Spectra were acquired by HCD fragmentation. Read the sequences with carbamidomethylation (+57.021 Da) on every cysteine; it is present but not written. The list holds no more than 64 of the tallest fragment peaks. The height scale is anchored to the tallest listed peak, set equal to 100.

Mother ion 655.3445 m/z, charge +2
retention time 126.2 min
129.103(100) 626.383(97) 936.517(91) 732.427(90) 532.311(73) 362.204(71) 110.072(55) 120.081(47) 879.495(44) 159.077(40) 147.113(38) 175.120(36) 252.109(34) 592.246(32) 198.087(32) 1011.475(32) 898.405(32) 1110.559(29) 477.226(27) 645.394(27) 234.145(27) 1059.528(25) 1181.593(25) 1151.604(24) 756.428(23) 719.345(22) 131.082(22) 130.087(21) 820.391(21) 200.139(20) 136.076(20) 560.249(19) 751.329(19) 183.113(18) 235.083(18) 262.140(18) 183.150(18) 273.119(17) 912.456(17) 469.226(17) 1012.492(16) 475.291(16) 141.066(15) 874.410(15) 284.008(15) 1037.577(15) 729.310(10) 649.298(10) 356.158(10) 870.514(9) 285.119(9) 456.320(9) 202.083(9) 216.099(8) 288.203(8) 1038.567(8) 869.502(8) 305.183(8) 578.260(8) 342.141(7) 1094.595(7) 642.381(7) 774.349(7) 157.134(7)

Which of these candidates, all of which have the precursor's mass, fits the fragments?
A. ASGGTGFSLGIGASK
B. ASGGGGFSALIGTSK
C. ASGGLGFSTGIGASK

A, which is ASGGTGFSLGIGASK. b and y ion matches: 16 for A, 8 for B and 12 for C.

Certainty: very high, 99%
Fragment assignments: 147.113 y1, 234.145 y2, 305.183 y3, 362.204 y4, 475.291 y5, 532.311 y6, 645.394 y7, 732.427 y8, 879.495 y9, 936.517 y10, 1094.595 y12, 1151.604 y13, 159.077 b2, 216.099 b3, 273.119 b4, 578.260 b7, 129.103 y1-H2O, 130.087 y1-NH3, 141.066 b2-H2O, 198.087 b3-H2O, 356.158 b5-H2O, 560.249 b7-H2O, 131.082 a2, 202.083 internal-SGG, 120.081 Imm-F